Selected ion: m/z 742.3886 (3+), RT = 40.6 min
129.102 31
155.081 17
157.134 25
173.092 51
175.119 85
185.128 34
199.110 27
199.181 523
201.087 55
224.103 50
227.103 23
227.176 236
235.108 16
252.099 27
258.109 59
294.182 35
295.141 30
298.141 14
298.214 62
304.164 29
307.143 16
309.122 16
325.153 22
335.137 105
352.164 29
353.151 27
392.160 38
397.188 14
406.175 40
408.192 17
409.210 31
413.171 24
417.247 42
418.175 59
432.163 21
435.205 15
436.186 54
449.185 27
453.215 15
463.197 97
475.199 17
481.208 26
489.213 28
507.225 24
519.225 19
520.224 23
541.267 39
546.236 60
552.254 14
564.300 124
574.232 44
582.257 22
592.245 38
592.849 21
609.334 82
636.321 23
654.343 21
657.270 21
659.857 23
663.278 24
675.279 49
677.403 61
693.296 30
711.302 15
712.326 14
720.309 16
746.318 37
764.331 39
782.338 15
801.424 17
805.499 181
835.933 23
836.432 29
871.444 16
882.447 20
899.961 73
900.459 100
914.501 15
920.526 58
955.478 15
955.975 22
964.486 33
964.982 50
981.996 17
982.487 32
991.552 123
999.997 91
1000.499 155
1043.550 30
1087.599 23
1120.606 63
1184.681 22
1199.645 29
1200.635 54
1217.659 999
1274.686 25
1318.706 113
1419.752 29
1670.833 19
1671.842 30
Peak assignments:
| m/z | ion |
|---|---|
| 155.081 | GP internal |
| 157.134 | IA-CO internal |
| 173.092 | AE-CO internal |
| 175.119 | y(1) |
| 185.128 | IA internal |
| 199.110 | PT internal |
| 199.181 | a(2) |
| 201.087 | AE internal |
| 227.103 | PE internal |
| 227.176 | b(2) |
| 252.099 | N[Ammonia-loss]GP internal |
| 258.109 | AEG internal |
| 298.141 | PEA internal |
| 298.214 | b(3) |
| 304.164 | y(2) |
| 413.171 | PEAD internal |
| 417.247 | y(3) |
| 541.267 | PEADK internal |
| 609.334 | y(10)^2+ |
| 659.857 | y(11)^2+ |
| 677.403 | y(5) |
| 805.499 | y(6) |
| 835.933 | y(15)^2+ |
| 836.432 | y(15)^2+ isotope |
| 871.444 | y(16)^2+ |
| 899.961 | y(17)^2+ |
| 900.459 | y(17)^2+ isotope |
| 920.526 | y(7) |
| 955.478 | y(18)-H2O^2+ |
| 955.975 | y(18)-NH3^2+ |
| 964.486 | y(18)^2+ |
| 964.982 | y(18)^2+ isotope |
| 991.552 | y(8) |
| 999.997 | y(19)^2+ |
| 1000.499 | y(19)^2+ isotope |
| 1120.606 | y(9) |
| 1199.645 | y(10)-H2O |
| 1200.635 | y(10)-NH3 |
| 1217.659 | y(10) |
| 1318.706 | y(11) |
| 1419.752 | y(12) |
| 1670.833 | y(15) |
| 1671.842 | y(15) isotope |
Proposed sequence: IIAEGAN[Ammonia-loss]GPTTPEADKIFLER
Match confidence: 70%
Precursor neutral mass: 2224.144 Da

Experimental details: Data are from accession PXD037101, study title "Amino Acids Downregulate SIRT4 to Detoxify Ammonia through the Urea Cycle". Sample origin: Mus musculus. Recorded for this sample: material: liver; extract: carbamyl-lysine peptide immunoenrichment. The protease used was trypsin. Instrument: Orbitrap Fusion Lumos (fragmentation by HCD).